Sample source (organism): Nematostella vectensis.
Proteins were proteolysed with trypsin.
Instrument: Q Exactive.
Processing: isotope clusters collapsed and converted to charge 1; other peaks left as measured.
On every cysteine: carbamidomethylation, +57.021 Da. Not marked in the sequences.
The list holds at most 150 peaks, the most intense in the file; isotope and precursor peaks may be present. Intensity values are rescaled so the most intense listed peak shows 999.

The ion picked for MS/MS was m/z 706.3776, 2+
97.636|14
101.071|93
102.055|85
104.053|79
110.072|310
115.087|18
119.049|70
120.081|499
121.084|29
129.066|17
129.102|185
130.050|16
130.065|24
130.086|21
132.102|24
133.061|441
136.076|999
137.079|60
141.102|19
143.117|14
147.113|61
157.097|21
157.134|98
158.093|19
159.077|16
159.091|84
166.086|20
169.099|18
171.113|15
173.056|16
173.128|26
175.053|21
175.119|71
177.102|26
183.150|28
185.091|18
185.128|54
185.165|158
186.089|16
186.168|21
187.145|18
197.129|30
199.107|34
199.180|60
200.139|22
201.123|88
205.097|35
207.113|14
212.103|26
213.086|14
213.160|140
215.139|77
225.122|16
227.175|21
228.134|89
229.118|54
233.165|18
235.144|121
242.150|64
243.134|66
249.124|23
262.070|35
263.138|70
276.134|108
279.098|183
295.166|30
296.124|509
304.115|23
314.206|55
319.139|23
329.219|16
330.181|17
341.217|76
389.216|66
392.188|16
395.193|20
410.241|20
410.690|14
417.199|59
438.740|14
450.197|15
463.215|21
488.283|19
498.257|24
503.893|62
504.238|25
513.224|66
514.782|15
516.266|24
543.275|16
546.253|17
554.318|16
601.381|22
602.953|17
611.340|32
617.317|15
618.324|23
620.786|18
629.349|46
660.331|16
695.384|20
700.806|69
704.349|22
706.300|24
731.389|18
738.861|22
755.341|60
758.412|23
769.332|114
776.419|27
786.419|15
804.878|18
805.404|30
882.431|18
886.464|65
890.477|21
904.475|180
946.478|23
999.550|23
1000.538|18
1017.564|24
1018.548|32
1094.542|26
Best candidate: VLTSDLFQIVYN (0.99)
Modifications: none
Calculated mass: 1410.7395 Da
Precursor mass error: +0.8 ppm
Cleavages seen: 9 of 11
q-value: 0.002
From protein: Dynein heavy chain, cytoplasmic (NEMVEDRAFT_v1g241316, A7RXA1)
Protein's organism: Nematostella vectensis
Observed mass: 1410.741 Da
Termini: one end was not made by the enzyme
Order not fixed by the main ion series: V1-L2, S4-D5
Peak annotations: y1 = 133.061, y2 = 296.124, y3 = 395.193, b2 = 213.160, b3 = 314.206, b5 = 516.266, b6 = 629.349, b7 = 776.419, b8 = 904.475, b9 = 1017.564, y2-NH3 = 279.098, b5-H2O = 498.257, b6-H2O = 611.340, b7-H2O = 758.412, b8-H2O = 886.464, b9-H2O = 999.550, b9-NH3 = 1000.538, a2 = 185.165, int LT-CO = 187.145, int LT-H2O = 197.129, int DL-CO = 201.123, int LT = 215.139, int DL = 229.118, int VY-CO = 235.144, int QI = 242.150, int VY = 263.138, int FQ = 276.134, int TSD = 304.115, int QIV = 341.217, int LFQ = 389.216, int LTSD = 417.199, int FQIV = 488.283, immonium Q = 101.071, immonium F = 120.081, immonium Y = 136.076, immonium F iso1 = 121.084, immonium Y iso1 = 137.079, a2 iso1 = 186.168